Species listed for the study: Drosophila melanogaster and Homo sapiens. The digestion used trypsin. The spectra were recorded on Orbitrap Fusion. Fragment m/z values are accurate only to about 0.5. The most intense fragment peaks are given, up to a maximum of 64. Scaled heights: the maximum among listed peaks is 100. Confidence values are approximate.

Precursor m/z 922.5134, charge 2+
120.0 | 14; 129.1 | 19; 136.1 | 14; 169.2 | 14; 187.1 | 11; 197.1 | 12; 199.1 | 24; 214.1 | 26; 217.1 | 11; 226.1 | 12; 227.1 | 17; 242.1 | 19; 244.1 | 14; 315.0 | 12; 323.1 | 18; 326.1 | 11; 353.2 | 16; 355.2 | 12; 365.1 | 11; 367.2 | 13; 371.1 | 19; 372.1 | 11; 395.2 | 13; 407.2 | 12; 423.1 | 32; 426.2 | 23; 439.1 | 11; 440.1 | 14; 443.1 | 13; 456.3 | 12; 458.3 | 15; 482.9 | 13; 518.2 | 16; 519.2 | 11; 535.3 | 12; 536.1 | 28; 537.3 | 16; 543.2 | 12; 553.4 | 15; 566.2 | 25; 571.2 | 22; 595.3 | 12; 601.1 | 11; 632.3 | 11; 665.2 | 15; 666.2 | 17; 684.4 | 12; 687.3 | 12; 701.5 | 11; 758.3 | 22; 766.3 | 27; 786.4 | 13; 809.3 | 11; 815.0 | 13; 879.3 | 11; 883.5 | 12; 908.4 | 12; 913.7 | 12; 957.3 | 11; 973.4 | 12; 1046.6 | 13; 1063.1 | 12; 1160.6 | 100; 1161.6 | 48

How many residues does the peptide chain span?
Residues: 17.

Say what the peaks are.
120.0 -> imm F | 129.1 -> y1-18 | 187.1 -> y2-17 | 214.1 -> a2 | 242.1 -> b2 | 371.1 -> b3 | 440.1 -> b4-18 | 458.3 -> b4 | 518.2 -> y5 | 543.2 -> a5 | 571.2 -> b5 | 665.2 -> y6 | 684.4 -> b6 | 766.3 -> y7 | 879.3 -> y8 | 1160.6 -> y11 | 1161.6 -> y11 isotope

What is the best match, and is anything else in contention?
QLESLLPALITFANEGK (very likely, 95%)

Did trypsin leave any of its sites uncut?
Zero missed sites.

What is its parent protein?
Serine/threonine-protein kinase ATM (tefu, Q5EAK6, Drosophila melanogaster), residues 2352 to 2368.

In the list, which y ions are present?
y5, y6, y7, y8 and y11.